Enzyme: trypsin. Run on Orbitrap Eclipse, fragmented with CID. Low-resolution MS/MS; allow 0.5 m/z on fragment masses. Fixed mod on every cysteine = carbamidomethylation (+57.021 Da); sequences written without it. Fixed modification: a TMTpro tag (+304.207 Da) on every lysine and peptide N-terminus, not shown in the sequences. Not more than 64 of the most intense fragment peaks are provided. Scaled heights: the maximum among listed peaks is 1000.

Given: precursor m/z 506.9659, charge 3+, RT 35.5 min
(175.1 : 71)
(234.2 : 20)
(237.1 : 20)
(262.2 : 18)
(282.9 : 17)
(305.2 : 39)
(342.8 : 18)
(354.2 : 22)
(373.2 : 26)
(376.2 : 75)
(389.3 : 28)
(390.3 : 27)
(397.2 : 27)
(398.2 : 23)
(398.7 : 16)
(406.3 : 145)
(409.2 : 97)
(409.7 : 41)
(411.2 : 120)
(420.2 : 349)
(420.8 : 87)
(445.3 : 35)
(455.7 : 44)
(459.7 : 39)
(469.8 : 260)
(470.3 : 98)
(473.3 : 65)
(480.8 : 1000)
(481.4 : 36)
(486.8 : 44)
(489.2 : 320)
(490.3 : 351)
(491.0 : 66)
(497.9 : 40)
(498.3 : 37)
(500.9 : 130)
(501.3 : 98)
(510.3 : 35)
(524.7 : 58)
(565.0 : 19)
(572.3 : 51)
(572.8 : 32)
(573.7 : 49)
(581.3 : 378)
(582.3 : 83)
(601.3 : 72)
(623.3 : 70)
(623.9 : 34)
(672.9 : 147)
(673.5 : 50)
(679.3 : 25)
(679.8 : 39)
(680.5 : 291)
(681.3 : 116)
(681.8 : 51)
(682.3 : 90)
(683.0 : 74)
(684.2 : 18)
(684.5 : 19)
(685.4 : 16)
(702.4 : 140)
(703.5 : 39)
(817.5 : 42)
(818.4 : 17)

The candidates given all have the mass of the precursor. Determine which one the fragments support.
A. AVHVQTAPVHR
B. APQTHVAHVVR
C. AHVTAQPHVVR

(B)
b and y ions matched in the spectrum: 8 for A, 18 for B and 8 for C.

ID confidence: 99%
Ions assigned: y1 (175.1); y3 (373.2); b1 (376.2); y7++ (409.2); b5-H2O++ (411.2); b5++ (420.2); a2 (445.3); b6++ (469.8); b2 (473.3); precursor-H2O+++ (500.9); y4 (510.3); y10++ (572.3); y5 (581.3); y5 isotope (582.3); b3 (601.3); b9++ (623.3); b10++ (672.9); y6 (680.5); y6 isotope (681.3); b4 (702.4); b4 isotope (703.5); y7 (817.5); y7 isotope (818.4)